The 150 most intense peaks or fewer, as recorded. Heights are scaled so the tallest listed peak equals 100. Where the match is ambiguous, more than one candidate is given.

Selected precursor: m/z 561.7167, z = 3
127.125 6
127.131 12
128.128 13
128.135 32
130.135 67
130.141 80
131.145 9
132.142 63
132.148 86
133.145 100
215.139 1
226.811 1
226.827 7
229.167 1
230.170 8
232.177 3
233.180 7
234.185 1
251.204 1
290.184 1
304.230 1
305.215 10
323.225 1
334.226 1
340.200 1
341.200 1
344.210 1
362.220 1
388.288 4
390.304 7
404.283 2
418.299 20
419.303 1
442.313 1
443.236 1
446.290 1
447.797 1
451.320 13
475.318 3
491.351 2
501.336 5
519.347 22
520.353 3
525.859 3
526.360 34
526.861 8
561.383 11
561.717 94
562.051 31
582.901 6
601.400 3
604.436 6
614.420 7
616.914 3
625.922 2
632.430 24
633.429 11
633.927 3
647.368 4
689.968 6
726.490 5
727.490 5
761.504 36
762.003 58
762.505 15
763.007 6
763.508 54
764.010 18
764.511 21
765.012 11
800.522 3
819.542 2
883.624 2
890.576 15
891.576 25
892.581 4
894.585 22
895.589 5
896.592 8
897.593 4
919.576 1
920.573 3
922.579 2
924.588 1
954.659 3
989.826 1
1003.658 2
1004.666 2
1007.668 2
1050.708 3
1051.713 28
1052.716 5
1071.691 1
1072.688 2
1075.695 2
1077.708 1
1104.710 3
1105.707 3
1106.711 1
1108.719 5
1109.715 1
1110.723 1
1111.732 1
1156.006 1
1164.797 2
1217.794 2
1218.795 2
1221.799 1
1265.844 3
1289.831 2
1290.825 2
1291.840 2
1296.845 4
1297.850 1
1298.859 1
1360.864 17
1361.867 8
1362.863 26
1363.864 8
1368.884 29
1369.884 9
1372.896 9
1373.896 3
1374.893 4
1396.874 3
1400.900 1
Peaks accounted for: reporter ion at 127.125; reporter ion at 127.131; reporter ion at 128.128; reporter ion at 128.135; reporter ion at 130.135; reporter ion at 130.141; reporter ion at 131.145; reporter ion at 132.142; reporter ion at 132.148; reporter ion at 133.145; intact tag at 305.215; a1+ at 390.304; b1+ at 418.299; b1+ M+1 at 419.303; y2++ at 442.313; y1+ at 451.320; a2+ at 491.351; b2-H2O+ at 501.336; b2+ at 519.347; b2+ M+1 at 520.353; y4++ at 526.360; y4++ M+1 at 526.861; precursor+++ at 561.717; precursor+++ M+1 at 562.051; y5++ at 582.901; internal PAK[+304.2071] at 601.400; a3+ at 604.436; b3-H2O+ at 614.420; b6++ at 616.914; b3+ at 632.430; b3+ M+1 at 633.429; b5+ at 800.522; y2+ at 883.624; y3+ at 954.659; y4+ at 1051.713; y4+ M+1 at 1052.716; y5+ at 1164.797; y6+ at 1265.844
Ranking:
  [+304.2071]-LTIPAK[+304.2071]K[+304.2071] (confident, 99%)
PTMs: a TMTpro tag on the N-terminus, a TMTpro tag on K6 and a TMTpro tag on K7 | Molecular formula: C60[13C]21H142N12[15N]6O18 | Calculated mass: 1682.1276 Da | Matched intensity: 59% | Bonds covered: 6 of 6 | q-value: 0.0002 | Measured neutral mass: 1682.128 Da | Residues whose order the peaks leave open: none

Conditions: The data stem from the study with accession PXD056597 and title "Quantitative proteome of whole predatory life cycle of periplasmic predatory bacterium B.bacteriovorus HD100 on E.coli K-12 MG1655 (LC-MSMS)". Species of origin: Bdellovibrio bacteriovorus HD100. Protease for the digest: trypsin. Mass spectrometer: Orbitrap Fusion Lumos.